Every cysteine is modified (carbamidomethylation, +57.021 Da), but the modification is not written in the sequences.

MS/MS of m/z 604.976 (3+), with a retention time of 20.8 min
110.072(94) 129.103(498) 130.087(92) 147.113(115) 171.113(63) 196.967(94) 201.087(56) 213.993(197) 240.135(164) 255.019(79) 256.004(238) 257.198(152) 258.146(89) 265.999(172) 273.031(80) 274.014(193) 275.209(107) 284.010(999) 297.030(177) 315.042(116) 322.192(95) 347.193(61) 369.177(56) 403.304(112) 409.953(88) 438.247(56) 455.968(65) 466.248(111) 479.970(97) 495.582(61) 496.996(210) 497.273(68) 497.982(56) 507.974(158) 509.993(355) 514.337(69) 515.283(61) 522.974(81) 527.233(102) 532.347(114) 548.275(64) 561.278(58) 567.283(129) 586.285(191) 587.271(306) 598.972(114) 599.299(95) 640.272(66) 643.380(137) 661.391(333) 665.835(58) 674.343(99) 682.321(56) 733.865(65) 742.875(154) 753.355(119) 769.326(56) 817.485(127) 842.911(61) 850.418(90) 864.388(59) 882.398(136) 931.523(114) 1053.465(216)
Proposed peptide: LGSAHSEAENGVEEKKK, 99%
PTMs: none
Elemental formula: C75H125N23O29
Monoisotopic mass: 1811.9014 Da
Bond coverage: 15 of 16
Protein match: GRAM domain-containing protein 2B (GRAMD2B, Q96HH9)
Location: 24-40
Protein's organism: Homo sapiens
Order not fixed by the main ion series: S6-E7
Labelled peaks: 110.072 Imm-H, 129.103 y1-H2O, 130.087 y1-NH3, 147.113 y1, 171.113 b2, 240.135 b3-H2O, 257.198 y2-H2O, 258.146 b3, 275.209 y2, 322.192 y5-H2O 2+, 403.304 y3, 438.247 a5, 466.248 b5, 514.337 y4-H2O, 515.283 internal-EEKK, 527.233 b11 2+, 532.347 y4, 548.275 y15 3+, 567.283 y16 3+, 598.972 parent-H2O 3+, 599.299 parent-NH3 3+, 643.380 y5-H2O, 661.391 y5, 665.835 y12-NH3 2+, 674.343 y12 2+, 682.321 b7, 733.865 y13-H2O 2+, 742.875 y13 2+, 753.355 b8, 817.485 y7, 850.418 y16 2+, 864.388 b9-H2O, 882.398 b9, 931.523 y8, 1053.465 b11

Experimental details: Origin (species): Homo sapiens. The protein sample was treated with trypsin for digestion. Peptides were fragmented with HCD.